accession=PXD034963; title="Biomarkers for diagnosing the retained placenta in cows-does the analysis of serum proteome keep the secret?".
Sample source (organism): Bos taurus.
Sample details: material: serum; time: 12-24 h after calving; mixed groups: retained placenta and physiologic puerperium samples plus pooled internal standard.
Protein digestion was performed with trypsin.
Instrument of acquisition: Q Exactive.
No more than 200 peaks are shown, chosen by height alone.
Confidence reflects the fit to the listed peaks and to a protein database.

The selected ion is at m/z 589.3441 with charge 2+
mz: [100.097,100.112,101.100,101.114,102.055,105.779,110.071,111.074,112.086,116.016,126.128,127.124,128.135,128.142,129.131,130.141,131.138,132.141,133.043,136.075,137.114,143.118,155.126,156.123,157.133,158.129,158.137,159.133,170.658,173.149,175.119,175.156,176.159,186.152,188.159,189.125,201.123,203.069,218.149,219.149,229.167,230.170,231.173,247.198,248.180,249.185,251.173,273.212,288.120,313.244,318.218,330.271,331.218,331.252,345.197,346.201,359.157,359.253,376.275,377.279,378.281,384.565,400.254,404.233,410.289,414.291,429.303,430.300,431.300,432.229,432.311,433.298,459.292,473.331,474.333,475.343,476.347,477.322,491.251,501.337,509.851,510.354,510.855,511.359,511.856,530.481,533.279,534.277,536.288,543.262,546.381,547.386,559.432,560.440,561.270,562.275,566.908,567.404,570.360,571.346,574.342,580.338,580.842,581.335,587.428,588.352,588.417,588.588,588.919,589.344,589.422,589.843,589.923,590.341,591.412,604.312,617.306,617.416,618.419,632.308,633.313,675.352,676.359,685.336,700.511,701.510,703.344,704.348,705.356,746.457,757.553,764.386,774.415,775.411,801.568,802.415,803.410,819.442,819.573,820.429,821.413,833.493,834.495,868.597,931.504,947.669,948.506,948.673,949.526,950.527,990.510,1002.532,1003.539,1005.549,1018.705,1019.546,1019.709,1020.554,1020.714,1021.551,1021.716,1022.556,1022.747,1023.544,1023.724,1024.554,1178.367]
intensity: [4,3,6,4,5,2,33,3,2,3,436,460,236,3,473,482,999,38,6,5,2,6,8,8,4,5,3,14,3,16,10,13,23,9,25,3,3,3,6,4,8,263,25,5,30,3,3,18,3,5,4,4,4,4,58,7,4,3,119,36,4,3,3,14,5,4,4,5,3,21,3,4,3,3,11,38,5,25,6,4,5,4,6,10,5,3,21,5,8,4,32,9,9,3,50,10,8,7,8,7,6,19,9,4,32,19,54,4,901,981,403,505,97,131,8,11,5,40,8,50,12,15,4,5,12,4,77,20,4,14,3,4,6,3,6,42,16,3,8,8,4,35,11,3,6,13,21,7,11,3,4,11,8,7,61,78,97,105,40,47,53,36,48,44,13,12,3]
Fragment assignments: [(376.275, "y1"), (475.343, "y2"), (546.381, "y3"), (617.416, "y4"), (746.457, "y5"), (833.493, "y6"), (345.197, "b1"), (432.229, "b2"), (561.270, "b3"), (632.308, "b4"), (703.344, "b5"), (802.415, "b6"), (359.253, "y1-NH3"), (543.262, "b3-H2O"), (685.336, "b5-H2O"), (404.233, "a2"), (533.279, "a3"), (604.312, "a4"), (675.352, "a5"), (774.415, "a6"), (580.338, "p-H2O(2+)"), (589.344, "p(2+)"), (288.120, "internal SEA"), (359.157, "internal SEAA"), (102.055, "Imm-E"), (230.170, "whole tag"), (126.128, "reporter"), (127.124, "reporter"), (128.135, "reporter"), (128.142, "reporter"), (129.131, "reporter"), (130.141, "reporter"), (131.138, "reporter"), (132.141, "reporter isotope"), (231.173, "whole tag isotope"), (346.201, "b1 isotope"), (377.279, "y1 isotope"), (378.281, "y1 2nd isotope"), (476.347, "y2 isotope"), (534.277, "a3 isotope"), (547.386, "y3 isotope"), (562.275, "b3 isotope"), (580.842, "p-H2O(2+) isotope"), (589.843, "p(2+) isotope"), (590.341, "p(2+) 2nd isotope"), (618.419, "y4 isotope"), (633.313, "b4 isotope"), (676.359, "a5 isotope"), (704.348, "b5 isotope"), (705.356, "b5 2nd isotope"), (834.495, "y6 isotope")]
Ranking:
* (+229.16)-DSEAAVK(+229.16) - 0.99
Chemical formula: C45[13C]8H90N10[15N]2O17
Precursor error: -1.7 ppm
Bonds covered: 6 of 6
Neutral mass: 1176.674 Da